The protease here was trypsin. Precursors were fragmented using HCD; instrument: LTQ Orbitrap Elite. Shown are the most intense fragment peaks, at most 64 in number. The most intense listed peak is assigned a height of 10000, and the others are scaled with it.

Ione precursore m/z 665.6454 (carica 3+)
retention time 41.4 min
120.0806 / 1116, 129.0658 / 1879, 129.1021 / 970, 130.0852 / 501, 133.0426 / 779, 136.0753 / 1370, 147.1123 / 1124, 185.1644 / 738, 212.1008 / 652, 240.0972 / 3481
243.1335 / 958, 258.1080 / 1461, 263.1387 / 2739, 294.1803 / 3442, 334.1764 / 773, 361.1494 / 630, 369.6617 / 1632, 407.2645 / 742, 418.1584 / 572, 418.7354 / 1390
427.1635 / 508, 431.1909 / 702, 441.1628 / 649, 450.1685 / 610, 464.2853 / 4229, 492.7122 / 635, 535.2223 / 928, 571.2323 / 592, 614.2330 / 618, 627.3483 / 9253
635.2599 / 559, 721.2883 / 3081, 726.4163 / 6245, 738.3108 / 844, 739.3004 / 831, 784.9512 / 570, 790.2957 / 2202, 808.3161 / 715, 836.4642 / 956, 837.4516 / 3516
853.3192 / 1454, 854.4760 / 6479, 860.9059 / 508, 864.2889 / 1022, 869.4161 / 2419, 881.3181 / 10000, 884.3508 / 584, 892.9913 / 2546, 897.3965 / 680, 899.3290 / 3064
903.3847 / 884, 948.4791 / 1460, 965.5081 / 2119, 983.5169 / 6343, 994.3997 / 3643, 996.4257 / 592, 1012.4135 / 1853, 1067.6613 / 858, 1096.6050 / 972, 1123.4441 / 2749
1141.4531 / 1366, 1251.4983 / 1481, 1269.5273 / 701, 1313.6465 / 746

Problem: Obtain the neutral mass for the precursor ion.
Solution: 1993.914 Da, calculated as (m/z − 1.00728) × 3.

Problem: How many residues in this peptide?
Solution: Residues: 17.

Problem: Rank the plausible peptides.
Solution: EQGTHEGC(cam)IEQVYGLFK
Certainty: high

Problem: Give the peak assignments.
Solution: 881.3181 -> b8-H2O; 627.3483 -> y5; 854.4760 -> y7; 983.5169 -> y8; 726.4163 -> y6; 464.2853 -> y4; 994.3997 -> b9-H2O; 837.4516 -> y7-NH3; 240.0972 -> b2-H2O; 294.1803 -> y2; 721.2883 -> b7-H2O; 899.3290 -> b8; 1123.4441 -> b10-H2O; 263.1387 -> internal VY; 869.4161 -> y15²⁺; 965.5081 -> y8-H2O; 1012.4135 -> b9; 1251.4983 -> b11-H2O; 258.1080 -> b2; 136.0753 -> imm(Y); 1141.4531 -> b10; 147.1123 -> y1; 120.0806 -> imm(F); 1096.6050 -> y9; 129.1021 -> y1-H2O; 243.1335 -> internal IE; 535.2223 -> b5-H2O; 739.3004 -> b7; 133.0426 -> imm(C(cam)); 334.1764 -> internal YGL; 1313.6465 -> y11; 407.2645 -> y3; 441.1628 -> b8-H2O²⁺; 361.1494 -> b7-H2O²⁺; 450.1685 -> b8²⁺; 571.2323 -> b10²⁺; 635.2599 -> b11²⁺; 860.9059 -> y15-NH3²⁺; 130.0852 -> y1-NH3

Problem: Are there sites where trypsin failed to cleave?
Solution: None present.

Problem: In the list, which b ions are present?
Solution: b2, b7, b8, b9, b10 and b11.

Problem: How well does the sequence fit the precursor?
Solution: The error is -3.0 ppm relative to the theoretical m/z of 665.6474.